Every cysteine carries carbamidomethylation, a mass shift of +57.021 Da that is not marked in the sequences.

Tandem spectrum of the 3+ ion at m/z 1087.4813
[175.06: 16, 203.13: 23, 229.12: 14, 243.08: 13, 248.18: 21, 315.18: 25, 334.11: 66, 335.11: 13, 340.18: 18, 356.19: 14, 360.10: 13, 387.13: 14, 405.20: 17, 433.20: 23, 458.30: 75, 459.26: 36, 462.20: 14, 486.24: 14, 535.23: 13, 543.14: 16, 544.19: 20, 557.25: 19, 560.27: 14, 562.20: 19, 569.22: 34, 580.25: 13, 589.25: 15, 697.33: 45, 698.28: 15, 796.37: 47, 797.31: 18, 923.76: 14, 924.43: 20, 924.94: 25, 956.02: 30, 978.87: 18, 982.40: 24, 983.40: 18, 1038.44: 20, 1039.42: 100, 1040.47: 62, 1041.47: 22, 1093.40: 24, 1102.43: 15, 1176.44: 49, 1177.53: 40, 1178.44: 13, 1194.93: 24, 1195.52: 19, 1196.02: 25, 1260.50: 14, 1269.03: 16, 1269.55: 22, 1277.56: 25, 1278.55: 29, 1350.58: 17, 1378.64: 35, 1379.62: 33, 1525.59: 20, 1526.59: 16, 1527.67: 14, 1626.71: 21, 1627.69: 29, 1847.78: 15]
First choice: SDMVEYFGEQLDGYTFTTHGWVQSYGSR - 99%
Calculated monoisotopic mass: 3259.4193 Da; From protein: 5-methyltetrahydropteroyltriglutamate--homocysteine methyltransferase (metE, Q117R7); Residues: 479-506; Organism: Trichodesmium erythraeum; Precursor neutral mass: 3259.422 Da; Residues the ladder does not order: S1-D2, G8-Q10, L11-D12, G13-Y14, S24-S27
Labelled peaks: 175.06 y1 | 569.22 y5 | 697.33 y6 | 796.37 y7 | 982.40 y8 | 1039.42 y9 | 1176.44 y10 | 1277.56 y11 | 1378.64 y12 | 1525.59 y13 | 1626.71 y14 | 543.14 y14+++ | 923.76 y16++ | 1038.44 y18++ | 1194.93 y21++ | 1269.03 y22++ | 1350.58 y23++ | 203.13 b2 | 334.11 b3 | 433.20 b4 | 562.20 b5 | 544.19 b5-H2O | 405.20 a4 | 1102.43 b19-H2O++ or y19++ | 1260.50 y11-NH3 or y22-NH3++ | 698.28 y6 iso1 | 797.31 y7 iso1 | 983.40 y8 iso1 | 1040.47 y9 iso1 | 1177.53 y10 iso1 | 1379.62 y12 iso1 | 1526.59 y13 iso1

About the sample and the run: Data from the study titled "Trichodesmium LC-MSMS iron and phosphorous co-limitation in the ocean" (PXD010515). Sample organism: Trichodesmium erythraeum IMS101. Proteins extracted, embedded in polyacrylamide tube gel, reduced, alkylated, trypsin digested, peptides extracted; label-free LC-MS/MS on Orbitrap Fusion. Peptides were generated by digestion with trypsin. The data come from Orbitrap Fusion. Fragment m/z values are accurate only to about 0.5.